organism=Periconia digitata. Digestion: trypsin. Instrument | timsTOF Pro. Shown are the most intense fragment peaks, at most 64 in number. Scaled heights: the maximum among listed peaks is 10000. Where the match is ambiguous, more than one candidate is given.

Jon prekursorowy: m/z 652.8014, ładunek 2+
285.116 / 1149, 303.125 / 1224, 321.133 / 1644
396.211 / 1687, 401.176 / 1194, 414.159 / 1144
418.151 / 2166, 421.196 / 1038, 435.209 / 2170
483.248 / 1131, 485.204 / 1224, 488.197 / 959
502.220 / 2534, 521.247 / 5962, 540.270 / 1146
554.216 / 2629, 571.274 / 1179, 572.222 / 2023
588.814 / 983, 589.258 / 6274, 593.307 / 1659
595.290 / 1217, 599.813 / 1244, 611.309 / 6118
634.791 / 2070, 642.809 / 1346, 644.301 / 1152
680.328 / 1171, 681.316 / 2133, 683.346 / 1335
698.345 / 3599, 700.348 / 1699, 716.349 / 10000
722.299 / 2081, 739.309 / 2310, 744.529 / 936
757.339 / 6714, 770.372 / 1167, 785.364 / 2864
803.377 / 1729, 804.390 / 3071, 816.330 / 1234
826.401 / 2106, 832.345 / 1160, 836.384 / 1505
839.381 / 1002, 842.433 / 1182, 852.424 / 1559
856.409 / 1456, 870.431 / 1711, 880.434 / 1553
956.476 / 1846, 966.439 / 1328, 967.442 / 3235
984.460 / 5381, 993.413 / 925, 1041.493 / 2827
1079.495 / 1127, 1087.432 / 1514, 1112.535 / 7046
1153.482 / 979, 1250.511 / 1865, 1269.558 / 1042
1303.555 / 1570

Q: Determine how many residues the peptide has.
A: The peptide has 15 residues.

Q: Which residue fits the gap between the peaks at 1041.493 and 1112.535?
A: Peak-to-peak difference 71.042; matches alanine (A), residue mass 71.037.

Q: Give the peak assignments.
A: y(4) 321.133; y(8) 716.349; y(9) +S 803.377; b(3) +TNS 303.125; b(6) +GAA 502.220; b(7) +S 589.258; b(9) +PA 757.339; b(10) +L 870.431; b(11) +N 984.460; b(12) +G 1041.493; b(13) +A 1112.535; y(5)-17 418.151; y(8)-18 698.345; y(9)-18 785.364; y(10)-18 856.409; b(3)-18 285.116; b(5)-17 414.159; b(6)-17 485.204; b(7)-17 572.222; b(10)-18 852.424; b(11)-18 966.439; b(11)-17 967.442; a(10) 842.433; parent-17^2 644.301

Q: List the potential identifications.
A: TNSGAASPALNGASS (confidence 99%)

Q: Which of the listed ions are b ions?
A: b3, b6, b7, b9, b10, b11, b12 and b13.